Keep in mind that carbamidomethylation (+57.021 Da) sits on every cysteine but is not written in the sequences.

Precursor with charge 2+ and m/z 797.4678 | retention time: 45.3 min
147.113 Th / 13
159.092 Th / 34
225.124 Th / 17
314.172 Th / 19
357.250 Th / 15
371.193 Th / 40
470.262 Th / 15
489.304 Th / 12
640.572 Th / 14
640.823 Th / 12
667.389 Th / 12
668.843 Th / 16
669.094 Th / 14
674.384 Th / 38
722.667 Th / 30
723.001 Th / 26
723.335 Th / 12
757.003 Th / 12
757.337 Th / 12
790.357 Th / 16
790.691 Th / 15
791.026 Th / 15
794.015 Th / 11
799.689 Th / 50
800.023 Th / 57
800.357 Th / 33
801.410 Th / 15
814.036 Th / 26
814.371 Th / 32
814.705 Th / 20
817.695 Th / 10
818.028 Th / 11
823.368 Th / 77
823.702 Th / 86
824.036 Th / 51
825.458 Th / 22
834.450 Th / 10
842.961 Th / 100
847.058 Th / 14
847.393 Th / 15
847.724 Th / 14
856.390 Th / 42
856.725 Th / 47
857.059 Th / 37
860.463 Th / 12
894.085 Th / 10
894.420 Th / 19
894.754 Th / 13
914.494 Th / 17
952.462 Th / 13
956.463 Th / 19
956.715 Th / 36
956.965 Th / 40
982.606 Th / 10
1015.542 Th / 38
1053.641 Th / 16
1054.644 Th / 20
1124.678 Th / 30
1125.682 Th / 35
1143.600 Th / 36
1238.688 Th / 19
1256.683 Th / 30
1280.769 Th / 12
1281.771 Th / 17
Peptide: [+42.0106]-SIAGVAAQEIRVPLK
Assignment confidence: 90%
Modified residues: acetylation on the N-terminus; Formula: C71H124N20O21; Precursor error: -2.5 ppm; Protein: ERBB receptor feedback inhibitor 1 (ERRFI1, Q9UJM3); Taxon: Homo sapiens; Residues whose order the peaks leave open: S1-A3, Q8-V12, P13-L14
Annotation: 147.113 = y1+ | 357.250 = y3+ | 982.606 = y8+ | 1053.641 = y9+ | 1124.678 = y10+ | 1280.769 = y12+ | 314.172 = b3+ | 371.193 = b4+ | 470.262 = b5+ | 225.124 = b2-H2O+ | 1054.644 = y9+ M+1 | 1125.682 = y10+ M+1 | 1281.771 = y12+ M+1

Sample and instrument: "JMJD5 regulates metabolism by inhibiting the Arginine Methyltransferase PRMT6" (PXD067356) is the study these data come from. The study's record names Homo sapiens and Mus musculus. Experimental condition: genotype: JMJD5 catalytically dead mutant. The proteins underwent trypsin digestion. Acquired on Orbitrap Fusion Lumos with HCD.